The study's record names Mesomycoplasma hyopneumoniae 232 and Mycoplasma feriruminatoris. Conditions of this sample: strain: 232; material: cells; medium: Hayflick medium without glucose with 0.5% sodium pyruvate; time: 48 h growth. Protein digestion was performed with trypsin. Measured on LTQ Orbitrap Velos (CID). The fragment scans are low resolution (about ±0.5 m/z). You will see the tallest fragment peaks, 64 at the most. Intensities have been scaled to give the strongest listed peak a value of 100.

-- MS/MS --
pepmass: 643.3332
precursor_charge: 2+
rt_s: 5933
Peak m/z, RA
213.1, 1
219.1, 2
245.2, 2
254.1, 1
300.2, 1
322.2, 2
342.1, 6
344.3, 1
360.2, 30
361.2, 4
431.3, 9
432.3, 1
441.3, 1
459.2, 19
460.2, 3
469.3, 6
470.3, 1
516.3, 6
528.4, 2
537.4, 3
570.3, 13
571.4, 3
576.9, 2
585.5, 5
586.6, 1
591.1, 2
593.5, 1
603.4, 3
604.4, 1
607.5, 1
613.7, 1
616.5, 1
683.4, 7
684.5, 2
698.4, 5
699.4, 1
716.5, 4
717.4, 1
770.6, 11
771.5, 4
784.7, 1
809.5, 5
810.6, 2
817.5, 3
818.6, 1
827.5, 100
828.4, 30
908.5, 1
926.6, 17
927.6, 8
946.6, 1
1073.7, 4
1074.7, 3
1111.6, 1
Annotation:
322.2	y2
469.3	y3
570.3	y4
683.4	y5
770.6	y6
827.5	y7
926.6	y8
1073.7	y9
537.4	y9²⁺
360.2	b3
459.2	b4
516.3	b5
603.4	b6
716.5	b7
817.5	b8
1111.6	b10
809.5	y7-H2O
528.4	y9-H2O²⁺
342.1	b3-H2O
698.4	b7-H2O
431.3	a4
361.2	b3+i
460.2	b4+i
470.3	y3+i
571.4	y4+i
604.4	b6+i
684.5	y5+i
699.4	b7-H2O+i
717.4	b7+i
771.5	y6+i
810.6	y7-H2O+i
818.6	b8+i
828.4	y7+i
927.6	y8+i
1074.7	y9+i
Top candidate: DPFVGSLTFFR
Conf.: near certain
Mass error: +1.2 ppm | Explained intensity: 92% | Bonds covered: 9 of 10 | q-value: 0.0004 | Source protein: Elongation factor G (fusA, Q601W8) | Measured neutral mass: 1284.652 Da | Cleavage: one end was not made by the enzyme | Residues whose order the peaks leave open: D1-P2